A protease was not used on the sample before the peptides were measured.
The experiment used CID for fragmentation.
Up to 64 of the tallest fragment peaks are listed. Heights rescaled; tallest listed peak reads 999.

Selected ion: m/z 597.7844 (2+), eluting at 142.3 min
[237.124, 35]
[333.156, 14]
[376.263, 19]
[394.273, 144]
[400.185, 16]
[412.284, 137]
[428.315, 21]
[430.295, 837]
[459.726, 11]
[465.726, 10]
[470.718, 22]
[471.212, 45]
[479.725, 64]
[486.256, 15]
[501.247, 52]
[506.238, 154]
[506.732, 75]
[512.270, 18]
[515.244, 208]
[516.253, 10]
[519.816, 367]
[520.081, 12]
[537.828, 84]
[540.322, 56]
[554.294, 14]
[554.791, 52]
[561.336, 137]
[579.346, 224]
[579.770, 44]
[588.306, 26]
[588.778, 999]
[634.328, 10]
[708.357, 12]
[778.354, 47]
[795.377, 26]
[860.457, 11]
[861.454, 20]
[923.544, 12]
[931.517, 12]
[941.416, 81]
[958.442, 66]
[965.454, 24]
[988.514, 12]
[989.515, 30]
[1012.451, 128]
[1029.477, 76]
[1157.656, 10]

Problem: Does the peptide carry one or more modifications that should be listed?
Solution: Nope.

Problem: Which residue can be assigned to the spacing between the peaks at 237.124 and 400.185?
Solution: That is a gap of 163.061, so it matches tyrosine (Y) (residue mass 163.063).

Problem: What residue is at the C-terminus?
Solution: The residue is phenylalanine (F).

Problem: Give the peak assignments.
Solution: 237.124 -> y2, 400.185 -> y3, 965.454 -> y7, 795.377 -> b6, 958.442 -> b7, 479.725 -> b7(2+), 1029.477 -> b8, 515.244 -> b8(2+), 516.253 -> b4-17, 778.354 -> b6-17, 941.416 -> b7-17, 470.718 -> b7-18(2+), 471.212 -> b7-17(2+), 1012.451 -> b8-17, 506.238 -> b8-18(2+), 506.732 -> b8-17(2+), 588.778 -> precursor-18(2+)

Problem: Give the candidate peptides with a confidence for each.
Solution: QTFRFDYAF
Match probability: 99%